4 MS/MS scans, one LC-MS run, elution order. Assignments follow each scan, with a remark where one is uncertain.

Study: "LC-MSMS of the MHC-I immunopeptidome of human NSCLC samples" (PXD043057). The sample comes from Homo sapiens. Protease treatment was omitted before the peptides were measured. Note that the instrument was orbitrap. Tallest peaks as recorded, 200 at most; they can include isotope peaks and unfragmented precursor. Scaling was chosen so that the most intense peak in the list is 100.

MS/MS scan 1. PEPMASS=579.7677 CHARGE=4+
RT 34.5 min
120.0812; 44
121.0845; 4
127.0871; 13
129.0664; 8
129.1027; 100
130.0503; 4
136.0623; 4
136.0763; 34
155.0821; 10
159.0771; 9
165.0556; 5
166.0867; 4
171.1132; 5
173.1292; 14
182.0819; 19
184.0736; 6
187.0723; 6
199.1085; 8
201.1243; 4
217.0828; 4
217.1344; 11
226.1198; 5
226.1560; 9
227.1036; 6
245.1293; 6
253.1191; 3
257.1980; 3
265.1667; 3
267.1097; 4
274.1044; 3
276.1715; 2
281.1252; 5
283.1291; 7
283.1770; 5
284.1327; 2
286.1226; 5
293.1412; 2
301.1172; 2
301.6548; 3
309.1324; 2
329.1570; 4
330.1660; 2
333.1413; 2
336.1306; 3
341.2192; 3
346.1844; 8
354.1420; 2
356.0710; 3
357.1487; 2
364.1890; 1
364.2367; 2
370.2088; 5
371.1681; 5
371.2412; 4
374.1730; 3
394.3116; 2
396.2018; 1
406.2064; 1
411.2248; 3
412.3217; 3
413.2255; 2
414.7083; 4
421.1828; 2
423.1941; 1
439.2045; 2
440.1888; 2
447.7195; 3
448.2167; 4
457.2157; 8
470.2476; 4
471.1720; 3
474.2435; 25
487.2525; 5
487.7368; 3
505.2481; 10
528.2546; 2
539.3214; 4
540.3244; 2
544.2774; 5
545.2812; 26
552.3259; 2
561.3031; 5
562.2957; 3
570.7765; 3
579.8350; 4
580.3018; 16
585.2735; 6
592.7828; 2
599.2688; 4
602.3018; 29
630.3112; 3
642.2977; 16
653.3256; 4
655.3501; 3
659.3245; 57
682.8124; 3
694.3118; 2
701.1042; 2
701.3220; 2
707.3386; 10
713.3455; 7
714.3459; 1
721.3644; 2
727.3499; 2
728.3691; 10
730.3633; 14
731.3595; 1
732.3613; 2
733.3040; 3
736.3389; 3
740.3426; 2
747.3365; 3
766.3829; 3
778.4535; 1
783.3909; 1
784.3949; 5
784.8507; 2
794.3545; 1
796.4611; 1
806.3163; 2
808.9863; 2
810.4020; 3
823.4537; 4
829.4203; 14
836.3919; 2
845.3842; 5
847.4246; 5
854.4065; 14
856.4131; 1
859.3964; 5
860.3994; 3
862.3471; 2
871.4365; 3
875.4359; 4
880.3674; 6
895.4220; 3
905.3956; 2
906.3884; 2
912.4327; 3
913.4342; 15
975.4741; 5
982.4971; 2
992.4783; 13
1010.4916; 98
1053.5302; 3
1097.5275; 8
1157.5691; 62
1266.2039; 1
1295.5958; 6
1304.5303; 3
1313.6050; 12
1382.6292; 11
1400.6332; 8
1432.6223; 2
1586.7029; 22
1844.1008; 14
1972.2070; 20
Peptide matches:
* GPKSSSYFKDSESADAGGAQRGN, almost certain
PTMs: none; Backbone bonds with an ion: 18 of 22
Explained peaks: 659.3245 = y7, 120.0812 = imm F, 136.0763 = imm Y, 602.3018 = y6, 545.2812 = y5, 474.2435 = y4, 1586.7029 = b15, 642.2977 = y7-NH3, 730.3633 = y8, 854.4065 = b8, 127.0871 = a2, 1313.6050 = b12, 1382.6292 = b13-H2O, 707.3386 = b7, 155.0821 = b2, 346.1844 = y3, 1400.6332 = b13, 1097.5275 = b10, 457.2157 = y4-NH3, 1295.5958 = b12-H2O, 585.2735 = y6-NH3, 487.2525 = int. PKSSS, 283.1770 = b3, 544.2774 = b6, 845.3842 = y9, 370.2088 = b4, 329.1570 = y3-NH3, 121.0845 = imm F 13C, 736.3389 = b14 2+, 301.6548 = y6 2+, 274.1044 = int. SAD, 265.1667 = b3-H2O, 982.4971 = b9, 330.1660 = y7 2+, 592.7828 = b11 2+, 293.1412 = y6-NH3 2+, 836.3919 = b8-H2O, 528.2546 = y5-NH3, 784.8507 = b15-H2O 2+, 413.2255 = int. GAQR, 301.1172 = int. DAGG, 423.1941 = y9 2+

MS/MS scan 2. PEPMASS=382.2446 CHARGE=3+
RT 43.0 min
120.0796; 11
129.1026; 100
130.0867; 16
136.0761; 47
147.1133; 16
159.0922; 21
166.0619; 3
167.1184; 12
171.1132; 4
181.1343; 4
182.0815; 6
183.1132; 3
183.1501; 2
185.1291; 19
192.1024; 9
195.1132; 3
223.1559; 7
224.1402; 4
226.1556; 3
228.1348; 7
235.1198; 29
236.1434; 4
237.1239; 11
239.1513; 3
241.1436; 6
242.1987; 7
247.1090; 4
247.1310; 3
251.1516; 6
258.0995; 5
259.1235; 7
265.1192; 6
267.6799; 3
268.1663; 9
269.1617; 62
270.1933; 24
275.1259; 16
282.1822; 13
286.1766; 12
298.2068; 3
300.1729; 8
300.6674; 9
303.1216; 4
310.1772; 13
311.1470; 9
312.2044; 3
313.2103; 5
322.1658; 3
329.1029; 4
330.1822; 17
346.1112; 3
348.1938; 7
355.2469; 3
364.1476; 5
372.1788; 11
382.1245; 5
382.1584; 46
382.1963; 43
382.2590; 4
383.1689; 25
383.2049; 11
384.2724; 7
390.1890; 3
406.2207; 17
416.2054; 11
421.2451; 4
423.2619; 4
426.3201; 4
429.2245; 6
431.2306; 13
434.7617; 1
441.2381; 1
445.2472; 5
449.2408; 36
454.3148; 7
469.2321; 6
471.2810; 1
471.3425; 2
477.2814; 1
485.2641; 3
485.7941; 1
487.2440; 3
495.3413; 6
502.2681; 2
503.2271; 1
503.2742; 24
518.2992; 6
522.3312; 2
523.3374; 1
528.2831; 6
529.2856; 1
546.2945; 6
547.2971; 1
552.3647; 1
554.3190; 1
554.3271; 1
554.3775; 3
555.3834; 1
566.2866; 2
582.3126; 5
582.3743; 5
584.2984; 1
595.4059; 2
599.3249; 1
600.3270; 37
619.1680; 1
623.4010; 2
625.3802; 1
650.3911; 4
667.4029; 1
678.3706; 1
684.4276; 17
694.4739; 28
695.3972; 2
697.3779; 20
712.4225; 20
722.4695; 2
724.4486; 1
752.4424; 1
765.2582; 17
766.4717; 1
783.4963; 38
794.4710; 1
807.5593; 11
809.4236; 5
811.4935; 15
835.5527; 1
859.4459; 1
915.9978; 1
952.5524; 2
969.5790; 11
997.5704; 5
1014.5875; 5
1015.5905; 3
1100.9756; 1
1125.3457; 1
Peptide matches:
* RLPKGAVLYK, highly likely
PTMs: none; Backbone bonds with an ion: 7 of 9
Explained peaks: 129.1026 = y1-H2O, 136.0761 = imm Y, 694.4739 = a7, 270.1933 = b2, 147.1133 = y1, 130.0867 = y1-NH3, 310.1772 = y2, 807.5593 = a8, 242.1987 = a2, 495.3413 = b4, 423.2619 = y3, 650.3911 = y6, 267.6799 = b5-H2O 2+, 312.2044 = b6 2+, 595.4059 = a6, 722.4695 = b7, 623.4010 = b6, 522.3312 = y4, 835.5527 = b8, 552.3647 = b5, 523.3374 = y4 13C

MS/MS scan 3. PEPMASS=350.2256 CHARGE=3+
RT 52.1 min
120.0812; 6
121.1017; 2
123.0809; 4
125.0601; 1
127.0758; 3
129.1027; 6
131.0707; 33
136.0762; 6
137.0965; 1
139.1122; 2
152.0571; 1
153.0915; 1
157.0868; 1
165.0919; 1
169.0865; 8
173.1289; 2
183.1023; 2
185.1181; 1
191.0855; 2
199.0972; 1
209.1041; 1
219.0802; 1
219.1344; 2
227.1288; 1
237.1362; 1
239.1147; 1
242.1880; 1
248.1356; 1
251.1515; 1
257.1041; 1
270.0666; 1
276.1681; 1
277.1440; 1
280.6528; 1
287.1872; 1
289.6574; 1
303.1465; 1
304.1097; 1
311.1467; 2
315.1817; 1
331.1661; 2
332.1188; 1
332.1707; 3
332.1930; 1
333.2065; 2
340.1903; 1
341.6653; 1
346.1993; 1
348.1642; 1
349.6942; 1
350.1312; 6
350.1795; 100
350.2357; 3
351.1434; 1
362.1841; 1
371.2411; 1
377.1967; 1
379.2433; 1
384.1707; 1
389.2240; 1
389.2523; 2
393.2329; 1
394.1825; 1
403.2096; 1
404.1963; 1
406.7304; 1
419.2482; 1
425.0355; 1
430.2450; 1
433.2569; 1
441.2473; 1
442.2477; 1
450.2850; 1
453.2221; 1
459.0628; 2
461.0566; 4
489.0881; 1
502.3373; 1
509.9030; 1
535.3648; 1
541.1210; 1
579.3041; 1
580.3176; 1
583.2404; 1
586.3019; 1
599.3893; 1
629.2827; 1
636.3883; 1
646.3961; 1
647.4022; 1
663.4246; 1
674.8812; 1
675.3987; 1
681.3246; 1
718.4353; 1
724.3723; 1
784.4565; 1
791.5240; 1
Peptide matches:
* KLHAPLLTR, more likely than not
* KVYRLITR, less likely
Explained peaks under the best match: 389.2523 = y3, 599.3893 = y5, 502.3373 = y4, 276.1681 = y2, 242.1880 = b2, 450.2850 = b4, 433.2569 = b4-NH3, 371.2411 = y3-H2O, 379.2433 = b3

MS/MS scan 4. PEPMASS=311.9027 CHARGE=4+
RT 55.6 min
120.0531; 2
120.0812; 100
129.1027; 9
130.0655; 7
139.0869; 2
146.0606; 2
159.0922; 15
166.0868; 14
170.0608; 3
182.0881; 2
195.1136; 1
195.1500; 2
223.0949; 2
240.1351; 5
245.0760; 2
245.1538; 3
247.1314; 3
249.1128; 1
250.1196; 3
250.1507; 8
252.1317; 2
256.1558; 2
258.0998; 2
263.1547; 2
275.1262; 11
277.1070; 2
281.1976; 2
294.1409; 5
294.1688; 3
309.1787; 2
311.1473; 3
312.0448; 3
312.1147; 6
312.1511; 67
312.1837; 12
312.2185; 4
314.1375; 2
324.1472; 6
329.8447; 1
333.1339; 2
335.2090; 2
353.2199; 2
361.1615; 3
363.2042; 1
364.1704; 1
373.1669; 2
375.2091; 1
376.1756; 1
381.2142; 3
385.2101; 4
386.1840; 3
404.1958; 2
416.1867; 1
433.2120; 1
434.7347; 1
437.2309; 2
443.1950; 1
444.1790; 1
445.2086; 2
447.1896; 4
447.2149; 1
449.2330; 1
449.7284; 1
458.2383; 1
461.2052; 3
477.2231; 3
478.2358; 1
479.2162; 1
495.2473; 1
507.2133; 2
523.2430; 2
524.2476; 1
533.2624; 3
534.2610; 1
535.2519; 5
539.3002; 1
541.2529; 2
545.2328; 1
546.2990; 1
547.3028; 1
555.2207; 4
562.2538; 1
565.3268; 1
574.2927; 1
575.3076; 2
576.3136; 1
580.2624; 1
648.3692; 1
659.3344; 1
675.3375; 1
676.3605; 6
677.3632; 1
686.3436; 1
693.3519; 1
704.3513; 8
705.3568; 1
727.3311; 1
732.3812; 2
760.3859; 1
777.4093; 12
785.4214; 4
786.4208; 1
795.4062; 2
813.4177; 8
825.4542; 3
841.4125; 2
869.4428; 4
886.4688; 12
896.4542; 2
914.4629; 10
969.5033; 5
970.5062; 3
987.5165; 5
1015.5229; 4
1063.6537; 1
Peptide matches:
* M[Oxidation]EKIWHHTF, almost certain
PTMs: oxidation on M1; Backbone bonds with an ion: 4 of 8
Explained peaks: 120.0812 = imm F, 159.0922 = imm W, 166.0868 = y1, 777.4093 = b6-CH4SO, 914.4629 = b7-CH4SO, 704.3513 = b5, 813.4177 = a6, 1015.5229 = b8-CH4SO, 461.2052 = int. WHH, 386.1840 = y3-H2O, 437.2309 = int. IWH, 404.1958 = y3, 841.4125 = b6, 523.2430 = y4-H2O, 541.2529 = y4, 376.1756 = int. HHT, 364.1704 = y5 2+, 565.3268 = int. KIWH, 686.3436 = b5-H2O, 562.2538 = int. WHHT, 574.2927 = int. IWHH, 705.3568 = b5 13C, 727.3311 = y5, 524.2476 = y4-H2O 13C